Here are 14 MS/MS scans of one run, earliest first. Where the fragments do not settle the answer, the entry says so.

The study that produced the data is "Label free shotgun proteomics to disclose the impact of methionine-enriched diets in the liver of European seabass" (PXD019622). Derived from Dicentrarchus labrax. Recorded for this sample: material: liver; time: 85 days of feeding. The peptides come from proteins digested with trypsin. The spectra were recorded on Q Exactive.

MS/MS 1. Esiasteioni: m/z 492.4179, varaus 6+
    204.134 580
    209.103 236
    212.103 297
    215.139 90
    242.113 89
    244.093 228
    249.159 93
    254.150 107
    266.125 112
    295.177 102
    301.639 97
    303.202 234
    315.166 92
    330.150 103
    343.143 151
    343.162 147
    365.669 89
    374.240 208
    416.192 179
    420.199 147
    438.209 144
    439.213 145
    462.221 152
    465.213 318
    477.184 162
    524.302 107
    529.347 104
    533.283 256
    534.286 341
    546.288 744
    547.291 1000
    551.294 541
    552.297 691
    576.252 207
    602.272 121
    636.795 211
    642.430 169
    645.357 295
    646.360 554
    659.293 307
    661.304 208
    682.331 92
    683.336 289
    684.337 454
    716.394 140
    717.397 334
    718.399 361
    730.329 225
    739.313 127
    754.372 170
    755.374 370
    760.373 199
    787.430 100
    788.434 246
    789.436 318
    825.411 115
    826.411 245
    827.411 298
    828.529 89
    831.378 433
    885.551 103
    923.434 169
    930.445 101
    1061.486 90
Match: ALSDHHVYLEGTLLKPNMVTAGHSC[Carbamidomethyl]AK, 0.90
Peaks accounted for: 254.150 is b3-H2O+ | 266.125 is int. AGH | 301.639 is y5++ | 330.150 is y6++ | 343.143 is int. PNM | 365.669 is y7++ | 416.192 is y8++ | 462.221 is b8++ | 465.213 is y4+ | 477.184 is int. SDHH | 602.272 is y5+ | 636.795 is y12++ | 659.293 is y6+ | 661.304 is b6+ | 730.329 is y7+ | 760.373 is b7+ | 831.378 is y8+ | 923.434 is b8+ | 930.445 is y9+ | 1061.486 is y10+

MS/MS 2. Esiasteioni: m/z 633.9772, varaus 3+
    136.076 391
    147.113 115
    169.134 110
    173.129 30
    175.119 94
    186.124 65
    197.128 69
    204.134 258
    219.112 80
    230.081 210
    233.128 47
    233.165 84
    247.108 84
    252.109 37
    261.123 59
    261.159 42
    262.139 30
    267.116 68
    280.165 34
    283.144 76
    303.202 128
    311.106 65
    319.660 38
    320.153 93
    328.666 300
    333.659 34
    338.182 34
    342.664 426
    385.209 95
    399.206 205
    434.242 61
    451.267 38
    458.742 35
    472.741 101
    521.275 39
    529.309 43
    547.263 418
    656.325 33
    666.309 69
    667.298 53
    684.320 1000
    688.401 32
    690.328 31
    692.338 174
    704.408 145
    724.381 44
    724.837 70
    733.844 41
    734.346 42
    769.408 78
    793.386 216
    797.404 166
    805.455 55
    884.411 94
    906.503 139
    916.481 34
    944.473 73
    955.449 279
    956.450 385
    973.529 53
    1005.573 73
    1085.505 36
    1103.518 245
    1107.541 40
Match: QRFDHIFYTGNSMVGK, 0.99
Peaks accounted for: 136.076 is immonium Y | 147.113 is y1+ | 186.124 is y2-H2O+ | 204.134 is y2+ | 233.165 is int. IF-CO | 261.159 is int. IF | 303.202 is y3+ | 333.659 is b5-H2O++ | 342.664 is b5++ | 399.206 is b6++ | 434.242 is y4+ | 472.741 is b7++ | 521.275 is y5+ | 547.263 is b4+ | 656.325 is a5+ | 666.309 is b5-H2O+ | 667.298 is b5-NH3+ | 684.320 is b5+ | 690.328 is b11++ | 692.338 is y7+ | 724.837 is b12-H2O++ | 733.844 is b12++ | 734.346 is b12++ iso1 | 769.408 is a6+ | 793.386 is y8+ | 797.404 is b6+ | 916.481 is a7+ | 944.473 is b7+ | 956.450 is y9+ | 1085.505 is y10-H2O+ | 1103.518 is y10+ | 1107.541 is b8+
Likely co-fragmented peptide: YM[Oxidation]AC[Carbamidomethyl]C[Carbamidomethyl]LLYR, charge 2, m/z 633.28; its peaks: 175.119 is y1+ | 311.106 is b2+ | 338.182 is y2+ | 451.267 is y3+ | 724.381 is y5+ | 884.411 is y6+ | 955.449 is y7+

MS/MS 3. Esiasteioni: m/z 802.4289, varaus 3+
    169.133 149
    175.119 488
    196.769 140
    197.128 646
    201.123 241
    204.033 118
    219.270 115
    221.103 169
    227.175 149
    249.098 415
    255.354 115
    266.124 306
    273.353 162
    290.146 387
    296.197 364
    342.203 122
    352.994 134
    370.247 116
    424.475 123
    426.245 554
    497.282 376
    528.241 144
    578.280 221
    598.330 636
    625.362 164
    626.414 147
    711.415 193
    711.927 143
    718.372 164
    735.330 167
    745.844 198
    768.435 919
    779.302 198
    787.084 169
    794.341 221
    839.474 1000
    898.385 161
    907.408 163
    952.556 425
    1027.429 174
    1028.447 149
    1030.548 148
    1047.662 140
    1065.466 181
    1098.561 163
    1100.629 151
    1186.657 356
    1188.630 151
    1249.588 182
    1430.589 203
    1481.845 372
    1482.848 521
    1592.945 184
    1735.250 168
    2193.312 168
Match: QHNSGANSKPVVSFIAGLTAPPGR, 0.90
Peaks accounted for: 169.133 is int. PV-CO | 175.119 is y1+ | 197.128 is int. PV | 249.098 is b2-NH3+ | 266.124 is b2+ | 296.197 is int. PVV | 426.245 is y4+ | 497.282 is y5+ | 598.330 is y6+ | 711.415 is y7+ | 768.435 is y8+ | 779.302 is b8-NH3+ | 839.474 is y9+ | 907.408 is b9-NH3+ | 952.556 is y10+ | 1186.657 is y12+ | 1481.845 is y15+ | 1482.848 is y15+ iso1

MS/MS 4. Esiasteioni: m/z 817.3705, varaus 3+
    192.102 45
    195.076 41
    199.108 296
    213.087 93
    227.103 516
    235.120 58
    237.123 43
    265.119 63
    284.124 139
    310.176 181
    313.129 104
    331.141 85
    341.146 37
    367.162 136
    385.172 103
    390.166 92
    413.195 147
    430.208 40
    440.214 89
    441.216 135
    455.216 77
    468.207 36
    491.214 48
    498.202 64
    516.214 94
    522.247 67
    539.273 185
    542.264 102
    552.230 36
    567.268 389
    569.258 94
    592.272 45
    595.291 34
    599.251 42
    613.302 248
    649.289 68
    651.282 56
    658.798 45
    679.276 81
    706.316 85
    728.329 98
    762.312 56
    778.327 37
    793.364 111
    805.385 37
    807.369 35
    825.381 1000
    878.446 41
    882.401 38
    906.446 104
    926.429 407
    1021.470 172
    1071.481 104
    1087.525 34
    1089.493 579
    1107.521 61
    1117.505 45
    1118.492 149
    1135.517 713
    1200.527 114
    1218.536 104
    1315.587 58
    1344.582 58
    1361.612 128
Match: GSWVHPEIDNPEYTPDATMYK, 0.99
Peaks accounted for: 199.108 is int. TP | 213.087 is int. PD | 227.103 is int. PE | 235.120 is int. HP | 237.123 is int. YT-CO | 265.119 is int. YT | 284.124 is int. PDA | 310.176 is y2+ | 313.129 is b3-H2O+ | 331.141 is b3+ | 341.146 is int. NPE | 385.172 is int. TPDA | 390.166 is int. PEY | 413.195 is y7++ | 430.208 is b4+ | 440.214 is int. IDNP | 441.216 is y3+ | 455.216 is int. PEID | 491.214 is int. PEYT | 516.214 is int. PDATM | 539.273 is a5+ | 542.264 is y4+ | 567.268 is b5+ | 569.258 is int. PEIDN | 595.291 is y5-H2O+ | 613.302 is y5+ | 649.289 is y11-H2O++ | 679.276 is int. PDATMY | 706.316 is y12-H2O++ | 728.329 is y6+ | 793.364 is b7+ | 807.369 is y7-H2O+ | 825.381 is y7+ | 878.446 is a8+ | 906.446 is b8+ | 926.429 is y8+ | 1021.470 is b9+ | 1071.481 is y9-H2O+ | 1089.493 is y9+ | 1107.521 is a10+ | 1117.505 is b10-H2O+ | 1118.492 is b10-NH3+ | 1135.517 is b10+ | 1200.527 is y10-H2O+ | 1218.536 is y10+ | 1315.587 is y11+ | 1344.582 is b12-NH3+ | 1361.612 is b12+

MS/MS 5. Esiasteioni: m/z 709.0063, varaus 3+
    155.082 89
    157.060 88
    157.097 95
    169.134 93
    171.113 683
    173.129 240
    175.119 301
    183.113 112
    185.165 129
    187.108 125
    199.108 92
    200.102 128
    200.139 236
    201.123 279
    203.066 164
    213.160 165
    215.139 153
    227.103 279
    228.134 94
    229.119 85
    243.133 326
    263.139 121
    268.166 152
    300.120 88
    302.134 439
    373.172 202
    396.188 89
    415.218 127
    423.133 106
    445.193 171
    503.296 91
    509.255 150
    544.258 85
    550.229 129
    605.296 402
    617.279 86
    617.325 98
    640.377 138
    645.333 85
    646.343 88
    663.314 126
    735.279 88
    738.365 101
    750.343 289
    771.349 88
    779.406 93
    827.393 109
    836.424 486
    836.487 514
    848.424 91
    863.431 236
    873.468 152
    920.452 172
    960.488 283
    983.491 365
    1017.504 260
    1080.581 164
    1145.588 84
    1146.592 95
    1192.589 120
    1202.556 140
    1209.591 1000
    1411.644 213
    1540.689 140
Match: AVSDVLESDPEFGFEEAKR, 0.99
Peaks accounted for: 171.113 is b2+ | 175.119 is y1+ | 300.120 is int. SDP | 302.134 is int. VSD | 373.172 is b4+ | 415.218 is int. SDVL | 445.193 is int. LESD | 503.296 is y4+ | 605.296 is y10++ | 779.406 is y6+ | 827.393 is y14++ | 836.424 is y7+ | 983.491 is y8+ | 1209.591 is y10+ | 1411.644 is y12+ | 1540.689 is y13+

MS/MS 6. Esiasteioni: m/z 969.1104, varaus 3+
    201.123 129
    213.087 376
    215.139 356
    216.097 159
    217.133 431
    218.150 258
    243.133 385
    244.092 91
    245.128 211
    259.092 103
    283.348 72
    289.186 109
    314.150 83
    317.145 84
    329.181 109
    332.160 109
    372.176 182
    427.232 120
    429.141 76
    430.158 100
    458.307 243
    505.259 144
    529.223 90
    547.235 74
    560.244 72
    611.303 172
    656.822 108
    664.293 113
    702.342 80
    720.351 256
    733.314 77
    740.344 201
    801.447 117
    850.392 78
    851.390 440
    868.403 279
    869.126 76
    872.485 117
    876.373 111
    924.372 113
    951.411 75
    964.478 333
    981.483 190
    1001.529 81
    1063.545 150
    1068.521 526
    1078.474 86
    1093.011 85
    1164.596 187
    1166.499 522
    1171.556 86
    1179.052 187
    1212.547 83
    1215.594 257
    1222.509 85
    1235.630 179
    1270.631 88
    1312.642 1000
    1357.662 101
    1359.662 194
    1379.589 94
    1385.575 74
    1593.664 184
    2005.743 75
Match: LEEMGFKDTDPDSQPFSLQETYEAK, 0.99
Peaks accounted for: 201.123 is y2-NH3+ | 213.087 is int. DP | 215.139 is a2+ | 216.097 is int. SQ | 217.133 is int. PF-CO | 218.150 is y2+ | 243.133 is b2+ | 245.128 is int. PF | 259.092 is int. EE | 314.150 is int. PFS-H2O | 329.181 is y3-H2O+ | 332.160 is int. PFS | 372.176 is b3+ | 560.244 is b5+ | 611.303 is y5+ | 656.822 is y11++ | 702.342 is int. PFSLQE | 733.314 is b13++ | 740.344 is y6+ | 850.392 is y7-H2O+ | 868.403 is y7+ | 981.483 is y8+ | 1068.521 is y9+ | 1166.499 is b10+ | 1215.594 is y10+ | 1312.642 is y11+ | 1593.664 is b14+

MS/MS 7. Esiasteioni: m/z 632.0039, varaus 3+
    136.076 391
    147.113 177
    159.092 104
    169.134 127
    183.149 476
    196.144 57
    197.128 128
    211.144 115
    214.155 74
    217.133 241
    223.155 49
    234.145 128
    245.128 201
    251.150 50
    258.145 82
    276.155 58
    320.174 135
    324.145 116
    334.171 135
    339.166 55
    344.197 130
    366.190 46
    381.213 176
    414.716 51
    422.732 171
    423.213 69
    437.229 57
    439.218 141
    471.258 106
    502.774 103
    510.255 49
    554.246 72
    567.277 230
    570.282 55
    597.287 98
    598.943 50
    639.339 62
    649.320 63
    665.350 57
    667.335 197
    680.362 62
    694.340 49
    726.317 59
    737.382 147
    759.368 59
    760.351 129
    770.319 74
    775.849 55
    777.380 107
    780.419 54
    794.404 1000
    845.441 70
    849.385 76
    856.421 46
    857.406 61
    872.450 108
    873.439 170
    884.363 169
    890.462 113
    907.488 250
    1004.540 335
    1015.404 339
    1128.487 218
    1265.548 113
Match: QLDKEYLPIGGLGEFSK, 0.99
Peaks accounted for: 136.076 is immonium Y | 147.113 is y1+ | 183.149 is int. LP-CO | 211.144 is int. LP | 214.155 is a2+ | 234.145 is y2+ | 258.145 is int. KE | 339.166 is b3-H2O+ | 381.213 is y3+ | 502.774 is y10++ | 510.255 is y4+ | 567.277 is y5+ | 597.287 is b5-NH3+ | 680.362 is y6+ | 737.382 is y7+ | 759.368 is b6-H2O+ | 760.351 is b6-NH3+ | 777.380 is b6+ | 794.404 is y8+ | 872.450 is b7-H2O+ | 873.439 is b7-NH3+ | 890.462 is b7+ | 907.488 is y9+ | 1004.540 is y10+

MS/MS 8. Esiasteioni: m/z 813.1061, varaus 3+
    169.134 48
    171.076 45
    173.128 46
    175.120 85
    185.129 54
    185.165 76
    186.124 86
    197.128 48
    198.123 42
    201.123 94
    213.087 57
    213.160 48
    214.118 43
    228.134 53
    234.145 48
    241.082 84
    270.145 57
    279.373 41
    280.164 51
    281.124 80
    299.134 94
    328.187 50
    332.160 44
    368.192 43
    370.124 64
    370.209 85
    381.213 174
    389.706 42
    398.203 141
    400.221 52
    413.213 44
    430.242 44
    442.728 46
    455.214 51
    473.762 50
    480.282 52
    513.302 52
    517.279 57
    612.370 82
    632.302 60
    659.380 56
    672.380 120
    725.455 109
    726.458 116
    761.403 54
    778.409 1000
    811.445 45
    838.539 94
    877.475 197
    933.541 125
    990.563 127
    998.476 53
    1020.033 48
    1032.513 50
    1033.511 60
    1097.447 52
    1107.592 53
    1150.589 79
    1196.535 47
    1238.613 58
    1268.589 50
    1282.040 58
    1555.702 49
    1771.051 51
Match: LVGKDVILSSSTSC[Carbamidomethyl]LVPSNVFSK, 0.99
Peaks accounted for: 169.134 is int. VP-CO | 173.128 is int. LS-CO | 185.165 is a2+ | 186.124 is int. GK | 197.128 is int. VP | 201.123 is int. LS | 213.160 is b2+ | 214.118 is int. NV | 234.145 is y2+ | 281.124 is int. PSN-H2O | 299.134 is int. PSN | 328.187 is int. DVI | 381.213 is y3+ | 389.706 is y7++ | 398.203 is int. VPSN | 400.221 is int. VGKD | 430.242 is y8-H2O++ | 480.282 is y4+ | 513.302 is b5+ | 612.370 is b6+ | 632.302 is int. PSNVFS | 725.455 is b7+ | 778.409 is y7+ | 838.539 is b8+ | 877.475 is y8+ | 990.563 is y9+ | 1020.033 is b20-H2O++ | 1150.589 is y10+

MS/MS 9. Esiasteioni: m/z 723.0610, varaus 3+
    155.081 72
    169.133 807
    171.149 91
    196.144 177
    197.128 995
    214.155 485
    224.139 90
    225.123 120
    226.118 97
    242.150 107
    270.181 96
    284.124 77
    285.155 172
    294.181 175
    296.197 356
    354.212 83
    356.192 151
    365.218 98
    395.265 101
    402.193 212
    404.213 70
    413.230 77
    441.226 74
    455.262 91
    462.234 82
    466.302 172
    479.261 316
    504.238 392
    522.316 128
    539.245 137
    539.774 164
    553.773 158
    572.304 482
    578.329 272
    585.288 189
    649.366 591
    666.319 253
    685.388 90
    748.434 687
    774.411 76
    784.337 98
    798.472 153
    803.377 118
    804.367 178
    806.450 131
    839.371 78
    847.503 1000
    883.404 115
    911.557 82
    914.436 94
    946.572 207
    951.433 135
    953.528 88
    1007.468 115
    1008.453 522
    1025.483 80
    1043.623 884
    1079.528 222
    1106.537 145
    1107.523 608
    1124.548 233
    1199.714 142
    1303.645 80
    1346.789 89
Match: QIENAQHFGVPVVVAVNAFK, 0.99
Peaks accounted for: 169.133 is int. VP-CO | 197.128 is int. VP | 214.155 is a2+ | 224.139 is b2-H2O+ | 225.123 is b2-NH3+ | 242.150 is b2+ | 270.181 is int. VVA | 285.155 is int. AVN | 294.181 is y2+ | 296.197 is int. VPV | 356.192 is int. AVNA | 365.218 is y3+ | 395.265 is int. VPVV | 402.193 is b7-H2O++ | 441.226 is int. HFGV | 462.234 is y4-NH3+ | 466.302 is int. PVVVA | 479.261 is y4+ | 504.238 is b9-H2O++ | 522.316 is y10++ | 539.245 is b5-NH3+ | 553.773 is b10-H2O++ | 578.329 is y5+ | 649.366 is y6+ | 666.319 is b6-H2O+ | 748.434 is y7+ | 803.377 is b7-H2O+ | 804.367 is b7-NH3+ | 806.450 is y15++ | 847.503 is y8+ | 946.572 is y9+ | 951.433 is b8-NH3+ | 1007.468 is b9-H2O+ | 1008.453 is b9-NH3+ | 1025.483 is b9+ | 1043.623 is y10+ | 1106.537 is b10-H2O+ | 1107.523 is b10-NH3+ | 1124.548 is b10+ | 1199.714 is y12+ | 1303.645 is b12-NH3+ | 1346.789 is y13+
Likely co-fragmented peptide: LQHGTIVGFPGAKPYEGNILEADC[Carbamidomethyl]HILIPAAGEK, charge 5, m/z 723.98; its peaks: 404.213 is y4+ | 572.304 is y6+ | 685.388 is y7+ | 798.472 is y8+ | 911.557 is y9+

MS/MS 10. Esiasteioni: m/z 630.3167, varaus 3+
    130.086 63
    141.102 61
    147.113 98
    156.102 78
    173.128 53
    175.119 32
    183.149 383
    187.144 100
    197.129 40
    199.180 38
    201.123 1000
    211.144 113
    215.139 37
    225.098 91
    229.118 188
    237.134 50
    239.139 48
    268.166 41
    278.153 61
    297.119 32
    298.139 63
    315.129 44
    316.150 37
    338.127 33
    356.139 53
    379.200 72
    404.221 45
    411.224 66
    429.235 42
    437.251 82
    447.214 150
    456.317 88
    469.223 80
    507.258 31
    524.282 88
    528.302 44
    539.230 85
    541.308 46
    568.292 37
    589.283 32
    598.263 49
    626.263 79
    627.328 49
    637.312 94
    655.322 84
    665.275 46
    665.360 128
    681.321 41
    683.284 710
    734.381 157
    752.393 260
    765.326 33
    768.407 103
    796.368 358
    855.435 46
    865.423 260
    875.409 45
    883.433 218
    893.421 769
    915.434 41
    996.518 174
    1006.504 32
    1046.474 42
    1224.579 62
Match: DISLVHSMIPLGSC[Carbamidomethyl]TMK, 0.99
Peaks accounted for: 130.086 is y1-NH3+ | 147.113 is y1+ | 183.149 is int. IP-CO | 201.123 is a2+ | 211.144 is int. IP | 225.098 is int. HS | 229.118 is b2+ | 237.134 is int. VH | 268.166 is int. PLG | 278.153 is y2+ | 298.139 is b3-H2O+ | 316.150 is b3+ | 338.127 is int. HSM-H2O | 356.139 is int. HSM | 379.200 is y3+ | 411.224 is b4-H2O+ | 429.235 is b4+ | 437.251 is int. SLVH | 447.214 is y8++ | 469.223 is int. HSMI | 528.302 is b5+ | 539.230 is y4+ | 626.263 is y5+ | 665.275 is y6-H2O+ | 665.360 is b6+ | 681.321 is y12++ | 683.284 is y6+ | 734.381 is b7-H2O+ | 752.393 is b7+ | 796.368 is y7+ | 855.435 is a8+ | 865.423 is b8-H2O+ | 875.409 is y8-H2O+ | 883.433 is b8+ | 893.421 is y8+ | 996.518 is b9+ | 1006.504 is y9+ | 1224.579 is y11+

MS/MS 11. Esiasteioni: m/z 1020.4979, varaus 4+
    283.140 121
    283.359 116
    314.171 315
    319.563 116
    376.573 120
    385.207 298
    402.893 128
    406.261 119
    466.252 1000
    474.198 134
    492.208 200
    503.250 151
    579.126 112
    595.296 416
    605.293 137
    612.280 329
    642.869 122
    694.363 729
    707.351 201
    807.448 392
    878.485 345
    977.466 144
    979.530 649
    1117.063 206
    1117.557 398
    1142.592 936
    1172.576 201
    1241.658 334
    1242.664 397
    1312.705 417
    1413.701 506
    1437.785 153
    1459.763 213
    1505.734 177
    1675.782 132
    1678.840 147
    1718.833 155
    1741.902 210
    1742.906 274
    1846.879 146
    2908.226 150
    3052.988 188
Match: ALEAYGLDSDKWGVNVQPYSGSPANFAVYTAIVEPHGR, 0.90
Peaks accounted for: 283.140 is int. PAN | 314.171 is b3+ | 385.207 is b4+ | 466.252 is y4+ | 492.208 is int. PYSGS | 595.296 is y5+ | 605.293 is b6+ | 694.363 is y6+ | 807.448 is y7+ | 878.485 is y8+ | 979.530 is y9+ | 1117.063 is y21++ | 1117.557 is y21++ iso1 | 1142.592 is y10+ | 1172.576 is y22-NH3++ | 1241.658 is y11+ | 1242.664 is y11+ iso1 | 1312.705 is y12+ | 1459.763 is y13+ | 1505.734 is b14+ | 1718.833 is b16+ | 1741.902 is y16+ | 1742.906 is y16+ iso1 | 1846.879 is b17+

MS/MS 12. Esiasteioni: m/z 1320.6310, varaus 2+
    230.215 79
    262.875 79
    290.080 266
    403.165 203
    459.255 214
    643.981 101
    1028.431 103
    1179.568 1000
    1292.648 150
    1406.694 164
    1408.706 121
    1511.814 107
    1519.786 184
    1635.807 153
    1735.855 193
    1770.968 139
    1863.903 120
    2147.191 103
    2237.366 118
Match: C[Carbamidomethyl]ELSSSLQTDINLPYLTMDASGPK, 0.90
Peaks accounted for: 290.080 is b2+ | 403.165 is b3+ | 459.255 is y5+ | 1179.568 is y11+ | 1292.648 is y12+ | 1406.694 is y13+ | 1519.786 is y14+ | 1735.855 is y16+ | 1863.903 is y17+

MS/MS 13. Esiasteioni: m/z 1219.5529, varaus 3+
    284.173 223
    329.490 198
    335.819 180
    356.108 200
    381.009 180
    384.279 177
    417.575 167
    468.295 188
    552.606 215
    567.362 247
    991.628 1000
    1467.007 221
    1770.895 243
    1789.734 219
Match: EEDIGAGDQGLM[Oxidation]FGYATDETEEC[Carbamidomethyl]MPLTIVLAHK, 0.45 / EEDIGAGDQGLMFGYATDETEEC[Carbamidomethyl]M[Oxidation]PLTIVLAHK, 0.15
Peaks accounted for for the first candidate: 284.173 is y2+ | 356.108 is b3-H2O+ | 468.295 is y4+ | 567.362 is y5+ | 991.628 is y9+ | 1770.895 is y15+

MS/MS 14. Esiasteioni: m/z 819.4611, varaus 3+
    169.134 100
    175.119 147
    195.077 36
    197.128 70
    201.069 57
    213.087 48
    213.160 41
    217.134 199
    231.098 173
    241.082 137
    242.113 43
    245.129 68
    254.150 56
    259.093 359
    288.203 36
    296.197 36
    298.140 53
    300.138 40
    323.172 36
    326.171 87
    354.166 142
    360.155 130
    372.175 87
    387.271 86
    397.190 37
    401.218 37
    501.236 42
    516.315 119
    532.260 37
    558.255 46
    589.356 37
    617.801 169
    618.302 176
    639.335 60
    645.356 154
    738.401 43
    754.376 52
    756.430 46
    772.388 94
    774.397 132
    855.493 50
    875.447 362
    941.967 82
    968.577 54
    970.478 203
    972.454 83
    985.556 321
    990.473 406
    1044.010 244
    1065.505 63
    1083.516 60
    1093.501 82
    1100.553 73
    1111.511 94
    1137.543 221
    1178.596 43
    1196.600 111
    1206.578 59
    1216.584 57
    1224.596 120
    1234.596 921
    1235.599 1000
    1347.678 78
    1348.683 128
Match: LSTNIQVVLLSATMPAEVLEVTK, 0.60
Peaks accounted for: 589.356 is y5+ | 756.430 is b7+ | 855.493 is b8+ | 968.577 is b9+ | 985.556 is y9+